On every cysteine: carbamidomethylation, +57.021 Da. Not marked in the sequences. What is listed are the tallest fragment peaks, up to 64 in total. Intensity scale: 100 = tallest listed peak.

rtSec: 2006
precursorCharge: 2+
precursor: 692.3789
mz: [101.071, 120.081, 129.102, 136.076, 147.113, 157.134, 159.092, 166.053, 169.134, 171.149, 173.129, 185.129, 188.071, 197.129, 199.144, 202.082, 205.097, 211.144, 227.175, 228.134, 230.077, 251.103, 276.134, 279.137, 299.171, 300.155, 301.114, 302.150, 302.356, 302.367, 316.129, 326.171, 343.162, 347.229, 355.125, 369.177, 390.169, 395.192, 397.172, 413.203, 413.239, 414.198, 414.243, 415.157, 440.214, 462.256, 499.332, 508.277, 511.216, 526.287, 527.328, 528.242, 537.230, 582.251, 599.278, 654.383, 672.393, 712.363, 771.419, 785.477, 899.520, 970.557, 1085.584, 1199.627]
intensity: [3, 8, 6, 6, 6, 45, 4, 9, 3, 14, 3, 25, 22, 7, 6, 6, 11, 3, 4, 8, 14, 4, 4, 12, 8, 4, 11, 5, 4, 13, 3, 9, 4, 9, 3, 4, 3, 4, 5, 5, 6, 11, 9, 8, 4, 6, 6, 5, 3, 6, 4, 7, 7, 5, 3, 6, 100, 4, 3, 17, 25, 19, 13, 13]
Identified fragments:
ion	m/z
y1-H2O	129.10
y1	147.11
a2	157.13
b2	185.13
ND-CO internal	202.08
IP internal	211.14
LN internal	228.13
ND internal	230.08
b3	299.17
NDA internal	301.11
PLD internal	326.17
LND internal	343.16
y3	347.23
b4-NH3	397.17
PLDS internal	413.20
b4	414.20
NDAN internal	415.16
y4	462.26
PLDSL internal	526.29
b6-NH3	582.25
b6	599.28
y6-H2O	654.38
y6	672.39
b7	712.36
y7	785.48
y8	899.52
y9	970.56
y10	1085.58
y11	1199.63
Interpretation: ALNDANIPLDSLK (confidence 99%)
Mods: none; Formula: C60H102N16O21; Calculated mass: 1382.7405 Da; Matched intensity: 65%; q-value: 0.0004; Precursor neutral mass: 1382.743 Da; Residues whose order the peaks leave open: A1-L2, P8-L9, S11-L12

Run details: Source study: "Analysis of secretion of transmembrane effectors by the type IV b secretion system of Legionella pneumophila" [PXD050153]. The sample originates from Legionella pneumophila. For digestion, trypsin was used. The mass spectrometer used was Q Exactive, with HCD as the fragmentation method.